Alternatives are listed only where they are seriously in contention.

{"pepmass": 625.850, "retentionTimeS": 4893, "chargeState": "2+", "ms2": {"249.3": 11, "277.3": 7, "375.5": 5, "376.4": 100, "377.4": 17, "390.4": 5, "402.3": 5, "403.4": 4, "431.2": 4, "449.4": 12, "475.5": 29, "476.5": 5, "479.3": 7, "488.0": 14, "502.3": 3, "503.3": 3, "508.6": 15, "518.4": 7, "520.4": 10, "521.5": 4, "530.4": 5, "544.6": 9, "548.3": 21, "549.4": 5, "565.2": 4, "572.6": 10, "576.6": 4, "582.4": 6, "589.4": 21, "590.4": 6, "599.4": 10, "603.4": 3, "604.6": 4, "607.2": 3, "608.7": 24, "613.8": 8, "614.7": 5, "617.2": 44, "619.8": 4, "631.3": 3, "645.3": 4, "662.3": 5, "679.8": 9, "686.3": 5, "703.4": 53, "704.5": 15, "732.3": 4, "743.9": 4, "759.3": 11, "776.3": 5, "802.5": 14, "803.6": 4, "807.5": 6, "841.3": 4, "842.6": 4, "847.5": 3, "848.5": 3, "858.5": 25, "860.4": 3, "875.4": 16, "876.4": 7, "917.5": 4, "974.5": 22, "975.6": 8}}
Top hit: YLGDVNNVK[TMT6plex] 99%
Chemical formula: C53[13C]4H92N13[15N]O17 | Calculated mass: 1249.6869 Da | Explained intensity: 71% | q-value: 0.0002 | Protein match: Ectonucleotide pyrophosphatase/phosphodiesterase family member 1 (Enpp1, P06802) | Residues: 422-430 | Species: Mus musculus | Measured neutral mass: 1249.685 Da
Ion assignments: 249.3: a2; 277.3: b2; 376.4: y1; 377.4: y1 M+1; 431.2: b4-H2O; 449.4: b4; 475.5: y2; 476.5: y2 M+1; 488.0: y7^2; 530.4: b5-H2O; 544.6: y8^2; 548.3: b5; 549.4: b5 M+1; 589.4: y3; 590.4: y3 M+1; 617.2: prec-H2O^2; 645.3: b6-NH3; 662.3: b6; 703.4: y4; 704.5: y4 M+1; 759.3: b7-NH3; 776.3: b7; 802.5: y5; 803.6: y5 M+1; 858.5: b8-NH3; 875.4: b8; 876.4: b8 M+1; 917.5: y6; 974.5: y7; 975.6: y7 M+1

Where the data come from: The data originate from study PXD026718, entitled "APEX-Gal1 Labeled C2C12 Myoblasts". Source species: Mus musculus. Conditions of this sample: strain: C2C12; material: myoblast cells; treatment: APEX-galectin-1 proximity labeling; extract: streptavidin enrichment of biotinylated proteins. Protein digestion was performed with trypsin. Tandem mass spectra were obtained on Orbitrap Fusion by means of CID fragmentation. Fragment tolerance: 0.5 m/z.